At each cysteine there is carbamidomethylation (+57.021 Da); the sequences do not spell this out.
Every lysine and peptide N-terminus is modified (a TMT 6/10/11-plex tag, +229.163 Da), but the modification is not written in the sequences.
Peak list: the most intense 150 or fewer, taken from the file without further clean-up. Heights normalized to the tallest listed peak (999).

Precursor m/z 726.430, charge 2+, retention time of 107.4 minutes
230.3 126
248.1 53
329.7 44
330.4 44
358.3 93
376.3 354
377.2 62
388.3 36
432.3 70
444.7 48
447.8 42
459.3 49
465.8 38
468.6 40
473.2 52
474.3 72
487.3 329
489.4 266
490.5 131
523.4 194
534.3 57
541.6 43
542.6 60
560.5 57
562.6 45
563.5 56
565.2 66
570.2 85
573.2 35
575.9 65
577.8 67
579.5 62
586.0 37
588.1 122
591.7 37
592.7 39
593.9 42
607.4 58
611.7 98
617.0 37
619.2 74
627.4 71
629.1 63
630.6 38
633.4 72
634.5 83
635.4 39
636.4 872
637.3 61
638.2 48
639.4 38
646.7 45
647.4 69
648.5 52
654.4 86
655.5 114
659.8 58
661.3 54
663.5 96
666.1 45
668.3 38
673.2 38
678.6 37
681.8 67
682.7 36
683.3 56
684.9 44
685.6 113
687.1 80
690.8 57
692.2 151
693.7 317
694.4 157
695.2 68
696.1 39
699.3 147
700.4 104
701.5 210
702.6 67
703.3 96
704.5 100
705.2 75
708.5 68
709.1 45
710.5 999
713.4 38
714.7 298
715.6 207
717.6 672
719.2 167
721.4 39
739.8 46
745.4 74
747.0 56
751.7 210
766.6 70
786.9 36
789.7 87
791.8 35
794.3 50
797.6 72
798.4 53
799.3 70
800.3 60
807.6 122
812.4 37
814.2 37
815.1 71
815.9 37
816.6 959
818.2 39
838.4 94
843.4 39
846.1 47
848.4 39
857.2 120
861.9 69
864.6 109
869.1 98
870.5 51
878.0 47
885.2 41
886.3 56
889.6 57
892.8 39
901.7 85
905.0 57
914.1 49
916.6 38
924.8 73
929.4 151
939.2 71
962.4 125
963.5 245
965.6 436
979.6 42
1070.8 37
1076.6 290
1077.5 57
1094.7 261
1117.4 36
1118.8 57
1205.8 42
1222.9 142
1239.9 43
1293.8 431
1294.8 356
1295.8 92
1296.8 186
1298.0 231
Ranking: {"QETIDLFK": "confident, 99%"}
Modifications: only the fixed ones
Formula: C61[13C]8H112N12[15N]2O19
Share of listed intensity explained: 31%
Bond coverage: 7 of 7
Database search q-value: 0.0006
Source protein: NAD(P) transhydrogenase, mitochondrial (PAPYR_8461, B0F474)
Location: 332-339
Organism: Paratrimastix pyriformis
Measured neutral mass: 1450.845 Da
Peptide ends: one end was not made by the enzyme
Explained peaks: 358.3 [b(1)], 376.3 [y(1)], 377.2 [y(1) isotope], 459.3 [a(2)], 487.3 [b(2)], 523.4 [y(2)], 570.2 [b(3)-18], 636.4 [y(3)], 637.3 [y(3) isotope], 701.5 [b(4)], 702.6 [b(4) isotope], 717.6 [precursor-18(2+)], 816.6 [b(5)], 864.6 [y(5)], 965.6 [y(6)], 1076.6 [b(7)], 1077.5 [b(7) isotope], 1094.7 [y(7)]

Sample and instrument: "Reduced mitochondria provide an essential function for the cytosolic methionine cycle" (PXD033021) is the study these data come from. Sample: Paratrimastix pyriformis. Experimental condition: material: cells; tmt channels: differential centrifugation subcellular fractions (LOPIT). Enzyme: trypsin. Fragment spectra were generated by CID and measured on Orbitrap Fusion. The fragment scans are low resolution (about ±0.5 m/z).